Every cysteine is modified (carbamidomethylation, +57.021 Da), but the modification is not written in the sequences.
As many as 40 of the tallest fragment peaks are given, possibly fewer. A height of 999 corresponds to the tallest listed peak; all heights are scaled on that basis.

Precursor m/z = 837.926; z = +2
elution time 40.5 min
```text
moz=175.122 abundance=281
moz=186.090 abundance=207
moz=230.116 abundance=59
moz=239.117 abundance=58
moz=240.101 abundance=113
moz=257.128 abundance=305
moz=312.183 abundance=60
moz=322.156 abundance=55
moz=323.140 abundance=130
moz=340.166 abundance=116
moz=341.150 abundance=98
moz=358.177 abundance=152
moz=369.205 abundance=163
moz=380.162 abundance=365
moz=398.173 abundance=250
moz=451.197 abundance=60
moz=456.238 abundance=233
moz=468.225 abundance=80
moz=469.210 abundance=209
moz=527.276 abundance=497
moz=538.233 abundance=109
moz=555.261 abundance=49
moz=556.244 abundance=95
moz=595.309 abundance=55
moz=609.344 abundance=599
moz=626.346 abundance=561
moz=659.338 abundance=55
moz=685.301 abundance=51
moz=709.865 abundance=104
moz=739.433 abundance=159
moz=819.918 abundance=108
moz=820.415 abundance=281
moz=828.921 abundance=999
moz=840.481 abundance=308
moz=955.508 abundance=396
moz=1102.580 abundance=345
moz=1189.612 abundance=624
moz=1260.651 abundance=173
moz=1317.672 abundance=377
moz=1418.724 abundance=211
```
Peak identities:
* 175.12 = y1
* 186.09 = b2
* 230.12 = GAT internal
* 239.12 = b3-H2O
* 240.10 = b3-NH3
* 257.13 = b3
* 312.18 = y2
* 340.17 = b4-H2O
* 341.15 = b4-NH3
* 358.18 = b4
* 369.21 = y3
* 398.17 = b5-NH3
* 456.24 = y4
* 468.23 = b6-H2O
* 469.21 = b6-NH3
* 527.28 = y5
* 555.26 = b7-H2O
* 556.24 = b7-NH3
* 595.31 = y11 2+
* 626.35 = y6
* 659.34 = y13 2+
* 709.87 = y14 2+
* 739.43 = y7
* 828.92 = precursor-H2O 2+
* 840.48 = y8
* 955.51 = y9
* 1102.58 = y10
* 1189.61 = y11
* 1260.65 = y12
* 1317.67 = y13
* 1418.72 = y14
Peptide matches:
1. QGATGASFDTIVASGHR: 99%
Elemental formula: C70H111N23O25
Theoretical neutral mass: 1673.8121 Da
Intensity explained: 81%
Backbone bonds with an ion: 15 of 16
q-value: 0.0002
Observed mass: 1673.837 Da
Residues the ladder does not order: Q1-G2

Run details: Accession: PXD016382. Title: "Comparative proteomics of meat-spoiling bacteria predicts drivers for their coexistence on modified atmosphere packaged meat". Experimental condition: material: bacterial cells; medium: meat simulation medium; time: exponential growth phase. The protease here was trypsin. Fragment spectra were generated by HCD and measured on Q Exactive HF-X.